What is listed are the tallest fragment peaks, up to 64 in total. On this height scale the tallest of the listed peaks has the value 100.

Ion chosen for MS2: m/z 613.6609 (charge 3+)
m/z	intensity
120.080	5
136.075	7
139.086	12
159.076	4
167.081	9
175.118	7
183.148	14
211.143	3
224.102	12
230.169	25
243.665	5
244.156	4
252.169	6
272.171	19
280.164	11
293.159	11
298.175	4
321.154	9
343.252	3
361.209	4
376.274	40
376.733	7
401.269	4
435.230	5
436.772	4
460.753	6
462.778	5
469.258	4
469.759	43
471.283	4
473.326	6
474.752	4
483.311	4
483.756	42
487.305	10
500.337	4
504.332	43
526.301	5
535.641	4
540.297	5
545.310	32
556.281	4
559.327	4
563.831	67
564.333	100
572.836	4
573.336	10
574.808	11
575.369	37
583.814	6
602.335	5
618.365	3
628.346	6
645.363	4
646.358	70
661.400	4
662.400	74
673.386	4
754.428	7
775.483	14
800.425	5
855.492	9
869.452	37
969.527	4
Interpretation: [TMT6plex]-LSDTPGS[Phospho]PLSAQK[TMT6plex]
Match confidence: 0.99
PTMs: a TMT 6/10/11-plex tag on the N-terminus, phosphorylation on S7 and a TMT 6/10/11-plex tag on K13
Molecular formula: C71[13C]8H134N17[15N]2O28P
Backbone bonds with an ion: 10 of 12
Taxon: Danio rerio
Labelled peaks: 376.274 -> y(1) | 504.332 -> y(2) | 575.369 -> y(3) | 662.400 -> y(4) | 775.483 -> y(5) | 436.772 -> y(6) 2+ | 343.252 -> b(1) | 545.310 -> b(3) | 646.358 -> b(4) | 800.425 -> b(6) | 487.305 -> y(2)-NH3 | 244.156 -> y(2)-NH3 2+ | 471.283 -> y(7)-H3PO4 2+ | 628.346 -> b(4)-H2O | 869.452 -> b(7)-H3PO4 | 618.365 -> a(4) | 159.076 -> int SA | 183.148 -> int PL-CO | 211.143 -> int PL | 280.164 -> int PLS-H2O | 298.175 -> int PLS | 230.169 -> whole tag

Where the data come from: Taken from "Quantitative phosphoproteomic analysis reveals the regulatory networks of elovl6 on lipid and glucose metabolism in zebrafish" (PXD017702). Organism of origin: Danio rerio. Conditions of this sample: material: liver; extract: IMAC phosphopeptide enrichment; tmt mix: wild type and elovl6 knockout livers. Proteins were subjected to digestion with trypsin. Acquired on Q Exactive Plus with HCD.